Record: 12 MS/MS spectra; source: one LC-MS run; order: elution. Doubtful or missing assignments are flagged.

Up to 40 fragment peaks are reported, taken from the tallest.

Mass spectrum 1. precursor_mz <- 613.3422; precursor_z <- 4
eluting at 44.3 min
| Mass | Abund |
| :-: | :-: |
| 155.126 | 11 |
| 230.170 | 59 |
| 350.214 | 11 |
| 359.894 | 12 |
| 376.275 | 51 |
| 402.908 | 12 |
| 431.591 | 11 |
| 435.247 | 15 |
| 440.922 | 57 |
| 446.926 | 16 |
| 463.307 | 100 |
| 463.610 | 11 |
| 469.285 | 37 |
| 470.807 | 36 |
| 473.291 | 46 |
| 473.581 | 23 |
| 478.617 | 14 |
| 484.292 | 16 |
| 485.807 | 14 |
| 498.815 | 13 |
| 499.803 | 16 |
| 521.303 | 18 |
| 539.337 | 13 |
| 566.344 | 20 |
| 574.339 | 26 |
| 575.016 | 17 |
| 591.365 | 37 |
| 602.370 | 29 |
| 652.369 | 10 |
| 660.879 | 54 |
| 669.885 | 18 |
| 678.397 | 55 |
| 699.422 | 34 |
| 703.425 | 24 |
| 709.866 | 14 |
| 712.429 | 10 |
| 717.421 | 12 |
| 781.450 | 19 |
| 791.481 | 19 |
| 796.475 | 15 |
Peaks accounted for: 230.170 = whole tag | 376.275 = y1+ | 463.307 = y2+ | 470.807 = b4-H3PO4++ | 473.581 = b7+++ | 539.337 = b5-H3PO4++ | 574.339 = y3-NH3+ | 591.365 = y3+ | 660.879 = b7-H3PO4++ | 678.397 = y4+ | 709.866 = b7++ | 717.421 = b8-H3PO4++ | 781.450 = b9-H3PO4++ | 791.481 = y5+
Peptide: [+229.1629]-RK[+229.1629]NT[+79.9663]HENIQLSQSK[+229.1629]
Certainty: confident, 99%
Not ruled out: nothing close
Chemical formula: C93[13C]12H180N28[15N]3O33P; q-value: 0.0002; Protein's organism: Homo sapiens

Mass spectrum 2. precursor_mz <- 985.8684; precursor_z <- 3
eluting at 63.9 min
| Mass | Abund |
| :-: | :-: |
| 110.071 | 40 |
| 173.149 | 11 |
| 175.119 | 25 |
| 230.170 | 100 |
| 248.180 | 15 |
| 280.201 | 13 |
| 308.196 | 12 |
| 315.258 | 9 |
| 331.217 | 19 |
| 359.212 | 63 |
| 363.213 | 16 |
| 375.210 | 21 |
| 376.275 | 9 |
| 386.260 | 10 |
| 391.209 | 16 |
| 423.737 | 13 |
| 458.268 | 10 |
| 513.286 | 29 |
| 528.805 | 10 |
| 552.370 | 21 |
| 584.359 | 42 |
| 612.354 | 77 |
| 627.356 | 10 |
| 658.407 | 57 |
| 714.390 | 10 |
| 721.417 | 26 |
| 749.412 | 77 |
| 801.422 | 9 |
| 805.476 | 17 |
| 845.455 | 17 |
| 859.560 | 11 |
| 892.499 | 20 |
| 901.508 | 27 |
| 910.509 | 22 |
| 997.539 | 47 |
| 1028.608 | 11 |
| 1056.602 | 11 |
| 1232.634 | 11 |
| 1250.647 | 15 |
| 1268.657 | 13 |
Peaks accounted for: 110.071 = immonium H | 175.119 = y1+ | 230.170 = whole tag | 308.196 = internal-PPI | 331.217 = a1+ | 359.212 = b1+ | 375.210 = b5++ | 391.209 = internal-PGVH | 423.737 = b6++ | 513.286 = b3+ | 528.805 = b8++ | 552.370 = internal-PPK[+229.1629] | 584.359 = a4+ | 612.354 = b4+ | 627.356 = y5+ | 714.390 = y6+ | 721.417 = a5+ | 749.412 = b5+ | 801.422 = y7+ | 859.560 = internal-PPIPPK[+229.1629] | 901.508 = y15-H3PO4++ | 997.539 = y9+ | 1028.608 = a8+ | 1056.602 = b8+
Peptide: [+229.1629]-EPGVHPPIPPK[+229.1629]PSS[+79.9663]PVSSPNQLR
Certainty: probable, 90%
Not ruled out: [+229.1629]-EPGVHPPIPPK[+229.1629]PS[+79.9663]SPVSSPNQLR - unlikely, 10%
These differ only in where the modification sits.
Chemical formula: C124[13C]8H214N33[15N]2O39P; Protein's organism: Homo sapiens

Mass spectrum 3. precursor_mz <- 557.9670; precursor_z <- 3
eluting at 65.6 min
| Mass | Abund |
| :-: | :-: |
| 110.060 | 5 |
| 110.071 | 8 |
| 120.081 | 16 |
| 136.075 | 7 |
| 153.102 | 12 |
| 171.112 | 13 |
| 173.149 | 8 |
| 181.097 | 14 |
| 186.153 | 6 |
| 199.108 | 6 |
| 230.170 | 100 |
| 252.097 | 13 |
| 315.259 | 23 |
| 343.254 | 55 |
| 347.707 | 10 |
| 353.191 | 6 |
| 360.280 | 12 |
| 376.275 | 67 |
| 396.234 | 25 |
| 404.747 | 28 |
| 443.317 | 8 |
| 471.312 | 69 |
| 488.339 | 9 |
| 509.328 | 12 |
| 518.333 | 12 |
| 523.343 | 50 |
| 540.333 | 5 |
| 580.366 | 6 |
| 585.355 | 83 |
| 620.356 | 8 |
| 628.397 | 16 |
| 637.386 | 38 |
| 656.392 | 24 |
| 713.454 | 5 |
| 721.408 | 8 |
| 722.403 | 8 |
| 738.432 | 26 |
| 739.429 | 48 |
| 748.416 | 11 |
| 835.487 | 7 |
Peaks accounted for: 120.081 = immonium F | 171.112 = internal-PT-CO | 181.097 = internal-PT-H2O | 199.108 = internal-PT | 230.170 = whole tag | 315.259 = a1+ | 343.254 = b1+ | 376.275 = y1+ | 443.317 = a2+ | 471.312 = b2+ | 523.343 = y2+ | 585.355 = b3+ | 620.356 = y3-NH3+ | 628.397 = a4+ | 637.386 = y3+ | 656.392 = b4+ | 721.408 = y4-NH3+ | 738.432 = y4+ | 739.429 = b5-H3PO4+ | 835.487 = y5+
Peptide: [+229.1629]-LQNAT[+79.9663]PTNFK[+229.1629]
Certainty: confident, 99%
Not ruled out: nothing close
Chemical formula: C66[13C]8H121N16[15N]2O23P; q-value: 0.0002; Protein's organism: Homo sapiens

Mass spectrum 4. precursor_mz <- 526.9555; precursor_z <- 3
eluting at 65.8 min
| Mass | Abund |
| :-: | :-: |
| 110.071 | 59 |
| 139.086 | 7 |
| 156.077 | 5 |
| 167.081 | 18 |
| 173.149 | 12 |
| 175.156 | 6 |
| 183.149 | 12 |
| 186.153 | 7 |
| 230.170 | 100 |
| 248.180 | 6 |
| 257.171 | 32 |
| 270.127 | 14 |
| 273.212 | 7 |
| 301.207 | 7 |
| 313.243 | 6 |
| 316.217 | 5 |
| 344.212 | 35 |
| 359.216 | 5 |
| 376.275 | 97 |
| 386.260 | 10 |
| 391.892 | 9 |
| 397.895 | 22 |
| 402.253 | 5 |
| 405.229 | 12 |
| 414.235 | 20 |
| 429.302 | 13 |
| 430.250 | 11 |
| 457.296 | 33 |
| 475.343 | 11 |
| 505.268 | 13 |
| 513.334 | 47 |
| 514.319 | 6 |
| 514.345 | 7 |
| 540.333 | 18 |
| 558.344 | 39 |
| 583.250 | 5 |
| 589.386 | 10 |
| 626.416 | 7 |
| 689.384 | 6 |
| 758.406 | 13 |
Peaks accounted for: 110.071 = immonium H | 230.170 = whole tag | 257.171 = y2++ | 316.217 = a1+ | 344.212 = b1+ | 376.275 = y1+ | 429.302 = a2+ | 457.296 = b2+ | 513.334 = y2+ | 540.333 = b3-H2O+ | 558.344 = b3+ | 626.416 = y3+ | 689.384 = b4+ | 758.406 = b5-H3PO4+
Peptide: [+229.1629]-NLTMS[+79.9663]PLHK[+229.1629]
Certainty: confident, 99%
Not ruled out: nothing close
Chemical formula: C61[13C]8H118N15[15N]2O20PS; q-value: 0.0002; Protein's organism: Homo sapiens

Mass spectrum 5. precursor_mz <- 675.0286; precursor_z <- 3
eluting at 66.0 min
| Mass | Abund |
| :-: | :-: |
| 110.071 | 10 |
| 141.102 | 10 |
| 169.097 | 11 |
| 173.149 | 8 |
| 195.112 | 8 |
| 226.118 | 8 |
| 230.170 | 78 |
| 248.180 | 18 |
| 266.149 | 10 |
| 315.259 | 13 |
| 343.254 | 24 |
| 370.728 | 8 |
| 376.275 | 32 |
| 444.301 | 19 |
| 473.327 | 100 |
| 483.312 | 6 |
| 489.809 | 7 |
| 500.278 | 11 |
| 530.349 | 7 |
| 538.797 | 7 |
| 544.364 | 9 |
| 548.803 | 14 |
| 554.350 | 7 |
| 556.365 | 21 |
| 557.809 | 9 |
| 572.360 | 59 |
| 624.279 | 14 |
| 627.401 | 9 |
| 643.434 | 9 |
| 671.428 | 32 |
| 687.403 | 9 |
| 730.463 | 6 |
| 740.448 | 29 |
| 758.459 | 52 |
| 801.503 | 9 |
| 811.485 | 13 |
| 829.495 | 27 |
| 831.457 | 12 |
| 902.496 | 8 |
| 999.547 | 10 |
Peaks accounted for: 141.102 = internal-AP-CO | 169.097 = internal-AP | 195.112 = internal-PP | 226.118 = internal-PAG | 230.170 = whole tag | 266.149 = internal-APP | 315.259 = a1+ | 343.254 = b1+ | 376.275 = y1+ | 444.301 = b2+ | 473.327 = y2+ | 500.278 = y8-H3PO4++ | 544.364 = a3+ | 548.803 = y9-H3PO4++ | 554.350 = b3-H2O+ | 556.365 = y3-H3PO4+ | 572.360 = b3+ | 643.434 = a4+ | 671.428 = b4+ | 687.403 = y4-H3PO4+ | 730.463 = a5+ | 740.448 = b5-H2O+ | 758.459 = b5+ | 801.503 = a6+ | 811.485 = b6-H2O+ | 829.495 = b6+ | 831.457 = y6-H3PO4+ | 902.496 = y7-H3PO4+ | 999.547 = y8-H3PO4+
Peptide: [+229.1629]-ITQVSAPPAGSMT[+79.9663]PK[+229.1629]
Certainty: confident, 98%
Not ruled out: nothing close
Chemical formula: C80[13C]8H150N19[15N]2O28PS; Protein's organism: Homo sapiens

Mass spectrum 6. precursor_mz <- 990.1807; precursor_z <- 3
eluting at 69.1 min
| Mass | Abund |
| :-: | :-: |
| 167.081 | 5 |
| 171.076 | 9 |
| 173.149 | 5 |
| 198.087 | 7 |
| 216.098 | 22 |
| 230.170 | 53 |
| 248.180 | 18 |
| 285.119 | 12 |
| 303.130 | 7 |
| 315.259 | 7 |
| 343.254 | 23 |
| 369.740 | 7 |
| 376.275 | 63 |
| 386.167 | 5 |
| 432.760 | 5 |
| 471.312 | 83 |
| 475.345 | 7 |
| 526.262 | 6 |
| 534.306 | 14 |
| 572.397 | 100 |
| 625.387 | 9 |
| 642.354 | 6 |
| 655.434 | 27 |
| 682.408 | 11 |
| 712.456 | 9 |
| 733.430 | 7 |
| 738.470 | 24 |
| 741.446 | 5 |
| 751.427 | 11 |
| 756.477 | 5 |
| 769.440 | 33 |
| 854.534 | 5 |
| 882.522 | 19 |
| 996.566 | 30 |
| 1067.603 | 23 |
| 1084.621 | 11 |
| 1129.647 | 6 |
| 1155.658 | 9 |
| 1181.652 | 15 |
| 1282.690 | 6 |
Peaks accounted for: 198.087 = internal-NT-H2O | 216.098 = internal-NT | 230.170 = whole tag | 285.119 = internal-NTS-H2O | 303.130 = internal-NTS | 315.259 = a1+ | 343.254 = b1+ | 376.275 = y1+ | 471.312 = b2+ | 475.345 = y2+ | 526.262 = internal-PGGSLN | 572.397 = y3+ | 625.387 = b4+ | 655.434 = y4-H3PO4+ | 682.408 = b5+ | 741.446 = a6+ | 751.427 = b6-H2O+ | 756.477 = y5-H3PO4+ | 769.440 = b6+ | 854.534 = a7+ | 882.522 = b7+ | 996.566 = b8+ | 1067.603 = b9+ | 1181.652 = b10+ | 1282.690 = b11+
Peptide: [+229.1629]-LQPGGSLNANTSNTIASTSATT[+79.9663]PVK[+229.1629]
Certainty: probable, 95%
Not ruled out: nothing close
Chemical formula: C117[13C]8H213N32[15N]2O46P; Protein's organism: Homo sapiens

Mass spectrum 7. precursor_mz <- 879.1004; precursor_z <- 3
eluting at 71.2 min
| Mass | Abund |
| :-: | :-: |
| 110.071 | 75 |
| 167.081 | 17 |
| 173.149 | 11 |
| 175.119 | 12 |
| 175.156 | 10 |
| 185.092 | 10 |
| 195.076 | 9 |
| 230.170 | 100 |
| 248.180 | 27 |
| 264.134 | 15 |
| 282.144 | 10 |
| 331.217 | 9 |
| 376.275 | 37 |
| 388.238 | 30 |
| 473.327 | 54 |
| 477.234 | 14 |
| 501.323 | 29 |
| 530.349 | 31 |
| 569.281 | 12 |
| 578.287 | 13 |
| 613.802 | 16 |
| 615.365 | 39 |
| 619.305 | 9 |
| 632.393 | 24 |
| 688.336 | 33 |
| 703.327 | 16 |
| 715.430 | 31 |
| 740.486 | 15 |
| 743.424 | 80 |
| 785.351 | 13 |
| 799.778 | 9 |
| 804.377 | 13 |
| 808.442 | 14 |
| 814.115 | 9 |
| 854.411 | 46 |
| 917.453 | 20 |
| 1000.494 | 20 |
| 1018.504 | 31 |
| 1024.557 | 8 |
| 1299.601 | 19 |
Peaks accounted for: 175.119 = y1+ | 230.170 = whole tag | 264.134 = internal-PPS-H2O | 282.144 = internal-PPS | 331.217 = b1+ | 388.238 = b2+ | 473.327 = a3+ | 501.323 = b3+ | 615.365 = b4+ | 688.336 = y6+ | 715.430 = a5+ | 743.424 = b5+ | 854.411 = y8-H3PO4+ | 1024.557 = b8+ | 1299.601 = y12-H3PO4+
Peptide: [+229.1629]-TGINQPPSLTPSNFPS[+79.9663]PNQSSR
Certainty: probable, 90%
Not ruled out: nothing close
Chemical formula: C107[13C]4H177N31[15N]O40P; Protein's organism: Homo sapiens

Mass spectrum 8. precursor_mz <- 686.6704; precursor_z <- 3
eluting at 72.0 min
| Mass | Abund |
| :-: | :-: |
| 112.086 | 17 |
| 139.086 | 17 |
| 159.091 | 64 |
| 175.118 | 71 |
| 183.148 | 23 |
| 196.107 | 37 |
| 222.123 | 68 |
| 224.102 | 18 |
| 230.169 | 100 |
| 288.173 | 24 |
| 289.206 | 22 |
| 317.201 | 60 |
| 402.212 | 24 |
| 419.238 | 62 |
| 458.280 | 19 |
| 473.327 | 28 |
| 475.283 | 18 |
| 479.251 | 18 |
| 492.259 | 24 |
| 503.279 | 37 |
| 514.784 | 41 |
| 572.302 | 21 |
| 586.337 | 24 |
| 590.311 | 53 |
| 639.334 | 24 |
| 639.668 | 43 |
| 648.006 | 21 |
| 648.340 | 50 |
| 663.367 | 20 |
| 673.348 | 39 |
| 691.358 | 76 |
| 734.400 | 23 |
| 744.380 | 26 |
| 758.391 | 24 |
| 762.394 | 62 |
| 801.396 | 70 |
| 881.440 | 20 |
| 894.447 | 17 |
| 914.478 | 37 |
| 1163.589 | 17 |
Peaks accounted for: 112.086 = immonium R-NH3 | 159.091 = immonium W | 175.118 = y1+ | 230.169 = whole tag | 288.173 = y4++ | 289.206 = a1+ | 317.201 = b1+ | 402.212 = y3-NH3+ | 419.238 = y3+ | 475.283 = a2+ | 503.279 = b2+ | 514.784 = y9++ | 572.302 = b3-H2O+ | 590.311 = b3+ | 663.367 = a4+ | 673.348 = b4-H2O+ | 691.358 = b4+ | 734.400 = a5+ | 744.380 = b5-H2O+ | 762.394 = b5+ | 801.396 = y7-NH3+ | 914.478 = y8-NH3+
Peptide: [+229.1629]-SWSTATS[+79.9663]PLGGERPFR
Certainty: probable, 90%
Not ruled out: [+229.1629]-SWSTAT[+79.9663]SPLGGERPFR - unlikely, 5%
These differ only in where the modification sits.
Chemical formula: C85[13C]4H138N24[15N]O29P; Protein's organism: Homo sapiens

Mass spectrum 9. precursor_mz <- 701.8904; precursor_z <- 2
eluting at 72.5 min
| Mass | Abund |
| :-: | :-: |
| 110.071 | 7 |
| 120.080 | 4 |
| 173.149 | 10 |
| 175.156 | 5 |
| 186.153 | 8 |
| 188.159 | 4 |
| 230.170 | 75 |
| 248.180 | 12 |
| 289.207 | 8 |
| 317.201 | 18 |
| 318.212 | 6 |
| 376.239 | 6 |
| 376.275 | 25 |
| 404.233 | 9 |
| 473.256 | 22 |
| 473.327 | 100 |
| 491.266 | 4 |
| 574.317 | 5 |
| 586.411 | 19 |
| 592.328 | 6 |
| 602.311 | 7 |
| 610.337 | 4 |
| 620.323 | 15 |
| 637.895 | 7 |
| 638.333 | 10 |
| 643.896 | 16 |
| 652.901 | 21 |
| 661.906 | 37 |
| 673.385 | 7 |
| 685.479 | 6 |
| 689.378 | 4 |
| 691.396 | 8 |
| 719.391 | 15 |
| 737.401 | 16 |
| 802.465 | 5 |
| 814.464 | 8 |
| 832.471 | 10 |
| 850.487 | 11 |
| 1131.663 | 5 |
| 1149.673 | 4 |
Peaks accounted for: 120.080 = immonium F | 230.170 = whole tag | 289.207 = a1+ | 317.201 = b1+ | 376.239 = a2+ | 376.275 = y1+ | 404.233 = b2+ | 473.256 = b3-H3PO4+ | 473.327 = y2+ | 491.266 = y6-H2O++ | 586.411 = y3+ | 620.323 = b4-H3PO4+ | 652.901 = precursor-H3PO4++ | 685.479 = y4+ | 719.391 = b5-H3PO4+ | 832.471 = b6-H3PO4+
Peptide: [+229.1629]-SSS[+79.9663]FVLPK[+229.1629]
Certainty: confident, 98%
Not ruled out: nothing close
Chemical formula: C56[13C]8H106N11[15N]2O19P; Protein's organism: Homo sapiens

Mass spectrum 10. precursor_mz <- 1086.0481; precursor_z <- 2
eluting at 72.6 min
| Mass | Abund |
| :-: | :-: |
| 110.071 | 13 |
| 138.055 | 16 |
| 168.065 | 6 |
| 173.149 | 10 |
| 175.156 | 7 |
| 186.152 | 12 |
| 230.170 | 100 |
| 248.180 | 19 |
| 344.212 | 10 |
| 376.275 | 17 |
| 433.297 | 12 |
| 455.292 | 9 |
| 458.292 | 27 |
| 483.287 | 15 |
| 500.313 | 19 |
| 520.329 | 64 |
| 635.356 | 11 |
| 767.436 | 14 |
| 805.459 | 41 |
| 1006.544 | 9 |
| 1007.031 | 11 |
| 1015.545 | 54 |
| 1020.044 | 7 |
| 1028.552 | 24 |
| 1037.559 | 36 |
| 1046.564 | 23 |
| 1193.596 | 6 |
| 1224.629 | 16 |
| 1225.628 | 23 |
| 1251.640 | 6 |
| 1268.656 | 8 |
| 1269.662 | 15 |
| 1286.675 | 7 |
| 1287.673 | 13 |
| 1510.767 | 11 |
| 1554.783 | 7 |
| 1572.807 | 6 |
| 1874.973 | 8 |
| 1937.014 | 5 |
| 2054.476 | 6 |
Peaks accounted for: 230.170 = whole tag | 344.212 = b1+ | 376.275 = y1+ | 433.297 = y2+ | 483.287 = b2-NH3+ | 500.313 = b2+ | 520.329 = y3+ | 635.356 = y4+ | 767.436 = b5-H3PO4+ | 805.459 = y6+ | 1193.596 = y9+ | 1268.656 = b9-H3PO4+
Peptide: [+229.1629]-NRPTS[+79.9663]ISWDGLDSGK[+229.1629]
Certainty: likely, 65%
Not ruled out: [+229.1629]-NRPT[+79.9663]SISWDGLDSGK[+229.1629] - unlikely, 35%
These differ only in where the modification sits.
Protein's organism: Homo sapiens

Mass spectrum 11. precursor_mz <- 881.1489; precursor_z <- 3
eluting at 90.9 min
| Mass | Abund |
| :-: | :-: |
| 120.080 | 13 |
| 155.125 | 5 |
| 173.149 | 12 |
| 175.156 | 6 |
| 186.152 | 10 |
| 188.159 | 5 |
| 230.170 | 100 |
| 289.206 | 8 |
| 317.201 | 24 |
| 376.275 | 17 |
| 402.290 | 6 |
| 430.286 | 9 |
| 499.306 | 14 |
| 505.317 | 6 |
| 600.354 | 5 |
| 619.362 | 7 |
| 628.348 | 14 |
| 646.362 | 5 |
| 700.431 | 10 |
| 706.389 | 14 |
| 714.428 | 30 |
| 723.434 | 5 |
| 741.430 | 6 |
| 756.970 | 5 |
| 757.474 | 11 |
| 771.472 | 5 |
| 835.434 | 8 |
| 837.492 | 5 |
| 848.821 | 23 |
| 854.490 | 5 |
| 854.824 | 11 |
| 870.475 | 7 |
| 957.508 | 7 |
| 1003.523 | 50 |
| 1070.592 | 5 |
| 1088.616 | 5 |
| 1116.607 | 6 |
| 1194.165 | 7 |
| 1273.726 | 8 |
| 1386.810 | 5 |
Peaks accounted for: 230.170 = whole tag | 289.206 = a1+ | 317.201 = b1+ | 376.275 = y1+ | 402.290 = a2+ | 430.286 = b2+ | 499.306 = b3-H3PO4+ | 505.317 = y2+ | 619.362 = y3+ | 628.348 = b4-H3PO4+ | 706.389 = y4+ | 714.428 = b9-H3PO4++ | 741.430 = b5-H3PO4+ | 835.434 = y5+ | 837.492 = y11++ | 870.475 = b6-H3PO4+ | 957.508 = b7-H3PO4+ | 1003.523 = y7+ | 1070.592 = b8-H3PO4+ | 1116.607 = y8+
Peptide: [+229.1629]-SLS[+79.9663]ELESLK[+229.1629]LPAESNEK[+229.1629]
Certainty: confident, 98%
Not ruled out: nothing close
Chemical formula: C104[13C]12H197N23[15N]3O40P; Protein's organism: Homo sapiens

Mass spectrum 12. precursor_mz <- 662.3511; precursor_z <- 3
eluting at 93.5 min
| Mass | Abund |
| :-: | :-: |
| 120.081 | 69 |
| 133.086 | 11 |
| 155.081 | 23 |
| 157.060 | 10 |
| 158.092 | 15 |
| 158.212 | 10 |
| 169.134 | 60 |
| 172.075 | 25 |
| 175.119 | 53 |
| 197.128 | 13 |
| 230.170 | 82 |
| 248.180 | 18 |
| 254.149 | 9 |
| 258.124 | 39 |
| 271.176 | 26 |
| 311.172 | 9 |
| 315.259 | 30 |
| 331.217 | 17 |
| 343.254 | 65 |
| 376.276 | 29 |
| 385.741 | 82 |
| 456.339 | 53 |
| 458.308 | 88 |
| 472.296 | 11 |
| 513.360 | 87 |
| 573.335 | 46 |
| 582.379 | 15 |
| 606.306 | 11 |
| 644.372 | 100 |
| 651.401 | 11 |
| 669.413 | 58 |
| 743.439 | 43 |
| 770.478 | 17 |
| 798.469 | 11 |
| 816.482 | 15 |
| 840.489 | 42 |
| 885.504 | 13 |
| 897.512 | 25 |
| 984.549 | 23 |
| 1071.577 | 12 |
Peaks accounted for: 120.081 = immonium F | 155.081 = internal-GP | 158.092 = y1-NH3+ | 169.134 = internal-PV-CO | 175.119 = y1+ | 197.128 = internal-PV | 230.170 = whole tag | 254.149 = internal-GPV | 271.176 = y2-NH3+ | 315.259 = a1+ | 343.254 = b1+ | 456.339 = b2+ | 458.308 = y4+ | 513.360 = b3+ | 573.335 = y5+ | 582.379 = b4-H3PO4+ | 644.372 = y6+ | 669.413 = b5-H3PO4+ | 743.439 = y7+ | 816.482 = b6-H3PO4+ | 840.489 = y8+ | 897.512 = y9+ | 984.549 = y10+ | 1071.577 = y11+
Peptide: [+229.1629]-LLGS[+79.9663]SFSSGPVADGIIR
Certainty: likely, 65%
Not ruled out: [+229.1629]-LLGSS[+79.9663]FSSGPVADGIIR - unlikely, 35%
These differ only in where the modification sits.
Protein's organism: Homo sapiens

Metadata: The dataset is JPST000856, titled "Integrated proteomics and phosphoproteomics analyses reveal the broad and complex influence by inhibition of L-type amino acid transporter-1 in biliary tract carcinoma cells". This one is from Homo sapiens. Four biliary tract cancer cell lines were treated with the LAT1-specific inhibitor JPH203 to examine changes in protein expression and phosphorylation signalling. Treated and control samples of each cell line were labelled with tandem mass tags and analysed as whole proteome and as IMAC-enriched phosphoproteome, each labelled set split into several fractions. Conditions of this sample: strain: HuCCT1; material: biliary tract cancer cells; extract: IMAC phosphopeptide enrichment. The proteins had been digested by trypsin. Acquired on Q Exactive.